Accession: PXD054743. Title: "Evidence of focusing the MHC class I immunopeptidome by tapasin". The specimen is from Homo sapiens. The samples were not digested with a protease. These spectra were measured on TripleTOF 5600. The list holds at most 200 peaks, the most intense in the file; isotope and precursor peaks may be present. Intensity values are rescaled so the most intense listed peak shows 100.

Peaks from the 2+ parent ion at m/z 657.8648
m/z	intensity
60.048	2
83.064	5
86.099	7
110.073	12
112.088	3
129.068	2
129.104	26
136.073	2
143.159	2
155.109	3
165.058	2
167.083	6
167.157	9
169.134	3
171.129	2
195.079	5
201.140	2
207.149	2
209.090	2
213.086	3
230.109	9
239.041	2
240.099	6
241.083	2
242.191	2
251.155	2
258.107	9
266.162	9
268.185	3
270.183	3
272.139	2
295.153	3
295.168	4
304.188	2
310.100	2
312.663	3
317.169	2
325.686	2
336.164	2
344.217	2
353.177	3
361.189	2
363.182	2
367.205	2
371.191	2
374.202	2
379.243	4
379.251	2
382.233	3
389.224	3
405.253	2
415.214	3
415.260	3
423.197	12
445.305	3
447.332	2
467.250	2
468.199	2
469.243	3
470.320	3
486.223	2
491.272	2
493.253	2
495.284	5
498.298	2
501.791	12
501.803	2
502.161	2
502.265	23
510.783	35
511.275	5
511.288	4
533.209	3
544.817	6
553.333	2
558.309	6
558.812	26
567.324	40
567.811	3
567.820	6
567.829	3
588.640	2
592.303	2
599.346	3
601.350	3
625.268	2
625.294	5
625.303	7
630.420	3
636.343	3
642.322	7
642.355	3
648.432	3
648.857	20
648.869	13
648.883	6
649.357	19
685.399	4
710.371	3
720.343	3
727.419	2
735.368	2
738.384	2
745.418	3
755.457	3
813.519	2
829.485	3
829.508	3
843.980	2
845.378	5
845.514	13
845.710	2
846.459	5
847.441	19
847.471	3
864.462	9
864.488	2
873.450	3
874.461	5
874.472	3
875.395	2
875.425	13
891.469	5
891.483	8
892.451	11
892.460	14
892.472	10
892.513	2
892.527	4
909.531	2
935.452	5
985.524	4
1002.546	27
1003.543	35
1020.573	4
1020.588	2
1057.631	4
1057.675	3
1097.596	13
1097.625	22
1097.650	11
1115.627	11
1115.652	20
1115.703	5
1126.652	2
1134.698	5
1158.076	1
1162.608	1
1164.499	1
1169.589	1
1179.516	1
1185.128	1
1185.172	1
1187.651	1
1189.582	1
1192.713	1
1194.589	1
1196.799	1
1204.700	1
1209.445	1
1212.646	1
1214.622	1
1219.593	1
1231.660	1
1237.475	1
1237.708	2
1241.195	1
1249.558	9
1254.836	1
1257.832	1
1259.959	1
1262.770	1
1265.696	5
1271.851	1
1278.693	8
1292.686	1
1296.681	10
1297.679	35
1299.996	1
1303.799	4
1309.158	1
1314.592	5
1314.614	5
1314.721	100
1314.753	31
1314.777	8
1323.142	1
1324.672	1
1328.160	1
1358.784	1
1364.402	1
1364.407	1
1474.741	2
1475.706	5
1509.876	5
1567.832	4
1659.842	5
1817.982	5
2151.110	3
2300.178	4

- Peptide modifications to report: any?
  Negative.

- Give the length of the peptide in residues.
  10 residues in total.

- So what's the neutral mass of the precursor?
  1313.715 Da, where the mass equals 2 times (m/z − 1.00728).

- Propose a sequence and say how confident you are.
  QELDRLHKLY (prob. 0.99)

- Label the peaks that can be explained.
  86.099 imm(L/I), 110.073 imm(H), 112.088 imm(R-NH3), 230.109 a2, 240.099 b2-H2O, 241.083 b2-NH3, 258.107 b2, 295.168 y2, 312.663 b5-H2O++, 353.177 b3-H2O, 371.191 b3, 405.253 y3-H2O, 415.260 y6++, 486.223 b4, 502.265 b8-NH3++, 510.783 b8++, 511.288 b8++ 13C, 558.309 b9-H2O++, 558.812 b9-NH3++, 567.324 b9++, 567.829 b9++ 13C, 625.294 b5-NH3, 642.322 b5, 648.857 parent-H2O++, 649.357 parent-H2O++ 13C, 738.384 b6-NH3, 829.508 y6, 874.461 b7-H2O, 875.425 b7-NH3, 892.460 b7, 1002.546 b8-H2O, 1003.543 b8-NH3, 1020.573 b8, 1057.631 y8, 1115.627 b9-H2O, 1314.721 parent

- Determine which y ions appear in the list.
  y2, y6 and y8.

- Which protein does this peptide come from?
  Sodium channel and clathrin linker 1 (SCLT1, Q96NL6), residues 156 to 165.

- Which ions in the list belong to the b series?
  b2, b3, b4, b5, b7, b8 and b9.